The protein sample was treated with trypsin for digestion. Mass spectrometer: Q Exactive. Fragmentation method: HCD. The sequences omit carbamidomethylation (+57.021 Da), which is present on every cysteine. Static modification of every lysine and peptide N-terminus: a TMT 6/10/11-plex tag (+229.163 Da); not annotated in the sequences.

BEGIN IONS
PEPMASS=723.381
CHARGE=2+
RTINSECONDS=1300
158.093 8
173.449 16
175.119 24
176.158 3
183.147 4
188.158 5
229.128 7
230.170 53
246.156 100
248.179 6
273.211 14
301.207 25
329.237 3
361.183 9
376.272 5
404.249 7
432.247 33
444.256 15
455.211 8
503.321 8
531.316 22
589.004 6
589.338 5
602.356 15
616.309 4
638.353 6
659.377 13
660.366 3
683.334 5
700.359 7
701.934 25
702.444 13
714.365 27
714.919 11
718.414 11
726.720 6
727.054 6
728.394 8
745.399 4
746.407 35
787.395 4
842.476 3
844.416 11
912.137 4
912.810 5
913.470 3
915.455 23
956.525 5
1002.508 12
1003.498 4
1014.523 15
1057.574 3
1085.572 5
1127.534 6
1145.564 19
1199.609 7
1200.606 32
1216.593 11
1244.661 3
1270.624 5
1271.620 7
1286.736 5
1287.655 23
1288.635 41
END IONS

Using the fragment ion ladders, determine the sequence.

The precursor's neutral mass is 1444.747 Da, given m/z 723.381 and charge 2+.

The y series is read from the C-terminus and starts from water plus a proton (19.018):
y1 175.119: +156.101 = R
y2 246.156: +71.037 = A
y3 361.183: +115.027 = D
y? 700.359: +339.176 = a gap of unknown composition
y? 787.395: +87.036 = S
y? 844.416: +57.021 = G
y? 915.455: +71.039 = A
y? 1014.523: +99.068 = V
y? 1145.564: +131.041 = M
MH+ exceeds the last y ion by 300.19, corresponding to A with the terminal +229.16

b series, N-terminal end first, starting from the mass of a proton (1.007):
b1 301.207: +300.200 = A with the terminal +229.16
b2 432.247: +131.040 = M
b3 531.316: +99.069 = V
b4 602.356: +71.040 = A
b5 659.377: +57.021 = G
b6 746.407: +87.030 = S
b? 1085.572: +339.165 = a gap of unknown composition
b? 1200.606: +115.034 = D
How far from the last b ion to MH+ minus water? 227.14 = perhaps A + R, or L/I + N, or Q + V (order unknown)

Combined: AMVAGS[339.165 Da]DAR. These steps give only the mass of each gap.

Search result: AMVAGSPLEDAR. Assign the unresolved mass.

Gap 339.165 -> PLE (339.179)
Peptide mass: 1444.755 Da (calculated).

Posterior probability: 0.99
Marked peaks: y1 = 175.119, y2 = 246.156, y3 = 361.183, y6 = 700.359, y7 = 787.395, y8 = 844.416, y9 = 915.455, y10 = 1014.523, y11 = 1145.564, b1 = 301.207, b2 = 432.247, b3 = 531.316, b4 = 602.356, b5 = 659.377, b6 = 746.407, b9 = 1085.572, b10 = 1200.606, y1-NH3 = 158.093, y2-NH3 = 229.128, y6-NH3 = 683.334, b6-H2O = 728.394, a1 = 273.211, a2 = 404.249, a3 = 503.321, a6 = 718.414, PLED internal = 455.211, whole tag = 230.170